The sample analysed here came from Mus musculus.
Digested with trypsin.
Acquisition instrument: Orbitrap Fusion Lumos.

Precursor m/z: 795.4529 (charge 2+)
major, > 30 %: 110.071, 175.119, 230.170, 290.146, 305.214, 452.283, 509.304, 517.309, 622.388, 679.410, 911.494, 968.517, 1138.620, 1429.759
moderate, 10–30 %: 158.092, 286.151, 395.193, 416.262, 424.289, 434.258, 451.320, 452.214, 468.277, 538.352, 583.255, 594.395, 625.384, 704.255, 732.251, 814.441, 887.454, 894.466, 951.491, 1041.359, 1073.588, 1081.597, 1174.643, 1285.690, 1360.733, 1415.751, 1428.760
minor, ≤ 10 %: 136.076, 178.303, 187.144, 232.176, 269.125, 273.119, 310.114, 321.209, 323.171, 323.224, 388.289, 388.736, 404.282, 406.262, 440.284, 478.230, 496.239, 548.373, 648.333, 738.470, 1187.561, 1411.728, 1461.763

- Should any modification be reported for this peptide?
  Yes, the peptide bears a TMTpro tag on the N-terminus.

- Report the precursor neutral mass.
  Using (m/z − 1.00728) × 2, the mass is 1588.891 Da.

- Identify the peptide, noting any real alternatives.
  [+304.2071]-FGIGPPAETIQR
Conf.: 99%

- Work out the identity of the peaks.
  y1-17 at 158.092, y1 at 175.119, y2-17 at 286.151, cleaved tag at 305.214, internal-GPPA at 323.171, internal-PPAE at 395.193, y3 at 416.262, a1 at 424.289, b1 at 452.283, internal-PPAET at 496.239, b2 at 509.304, y4 at 517.309, a3 at 594.395, b3 at 622.388, b4 at 679.410, y7 at 814.441, y8-17 at 894.466, y8 at 911.494, y9-17 at 951.491, y9 at 968.517, b8 at 1073.588, y10 at 1081.597, y11 at 1138.620, b9 at 1174.643

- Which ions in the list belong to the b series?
  b1, b2, b3, b4, b8 and b9.